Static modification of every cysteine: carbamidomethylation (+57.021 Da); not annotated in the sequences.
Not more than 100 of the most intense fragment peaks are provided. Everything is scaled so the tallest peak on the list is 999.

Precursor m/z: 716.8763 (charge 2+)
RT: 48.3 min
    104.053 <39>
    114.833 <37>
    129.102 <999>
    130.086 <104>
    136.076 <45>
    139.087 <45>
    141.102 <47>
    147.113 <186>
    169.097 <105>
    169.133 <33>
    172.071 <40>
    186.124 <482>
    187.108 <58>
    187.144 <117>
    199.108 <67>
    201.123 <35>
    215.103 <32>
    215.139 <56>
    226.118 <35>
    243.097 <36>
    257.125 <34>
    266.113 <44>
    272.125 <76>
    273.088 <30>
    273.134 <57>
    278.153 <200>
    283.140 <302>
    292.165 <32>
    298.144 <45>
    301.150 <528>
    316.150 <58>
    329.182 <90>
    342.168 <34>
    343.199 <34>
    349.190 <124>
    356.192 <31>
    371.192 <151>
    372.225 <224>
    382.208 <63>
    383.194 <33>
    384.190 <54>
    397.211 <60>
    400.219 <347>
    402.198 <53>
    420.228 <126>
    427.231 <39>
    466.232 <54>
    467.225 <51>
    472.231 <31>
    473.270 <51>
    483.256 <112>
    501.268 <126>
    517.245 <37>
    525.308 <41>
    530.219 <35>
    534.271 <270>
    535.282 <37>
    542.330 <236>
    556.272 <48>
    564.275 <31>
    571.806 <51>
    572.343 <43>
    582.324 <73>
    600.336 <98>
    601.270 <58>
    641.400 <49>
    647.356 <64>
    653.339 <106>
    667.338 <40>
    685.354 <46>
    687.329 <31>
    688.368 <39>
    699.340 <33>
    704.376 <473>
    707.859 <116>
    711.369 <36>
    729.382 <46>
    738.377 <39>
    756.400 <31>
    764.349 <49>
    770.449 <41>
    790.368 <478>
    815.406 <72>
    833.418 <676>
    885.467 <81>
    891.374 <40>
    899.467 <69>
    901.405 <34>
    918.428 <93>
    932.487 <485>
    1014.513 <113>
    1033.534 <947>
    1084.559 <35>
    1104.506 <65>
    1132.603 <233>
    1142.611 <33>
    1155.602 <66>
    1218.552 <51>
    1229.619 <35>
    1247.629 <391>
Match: GKDVTVEGINAAMK
How sure: 0.99
Mods: none
Molecular formula: C60H105N17O21S
Theoretical neutral mass: 1431.7392 Da
Precursor error: -0.8 ppm
Explained intensity: 70%
Backbone bonds with an ion: 13 of 13
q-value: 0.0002
Order not shown by the fragments: none
Peaks accounted for:
104.05: imm. M
129.10: y1-18
130.09: y1-17
147.11: y1
169.10: b2-17
186.12: b2
187.11: internal DV-28
201.12: internal VT
215.10: internal DV
257.13: internal NAA
278.15: y2
283.14: b3-18
301.15: b3
316.15: internal DVT
343.20: internal KDV
349.19: y3
356.19: b7-18^2
372.23: a4
382.21: b4-18
383.19: b4-17
400.22: b4
420.23: y4
473.27: a5
483.26: b5-18
501.27: b5
517.25: y5-17
534.27: y5
572.34: a6
582.32: b6-18
600.34: b6
647.36: y6
688.37: y13^2
704.38: y7
711.37: b7-18
729.38: b7
815.41: y8-18
833.42: y8
932.49: y9
1033.53: y10
1084.56: b11
1132.60: y11
1155.60: b12
1229.62: y12-18
1247.63: y12

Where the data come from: The sample is from Segatella baroniae B14. Sample conditions: strain: B14; material: cells; medium: M2-B. For digestion, trypsin was used. Fragmentation was carried out by HCD, with Q Exactive HF as the instrument.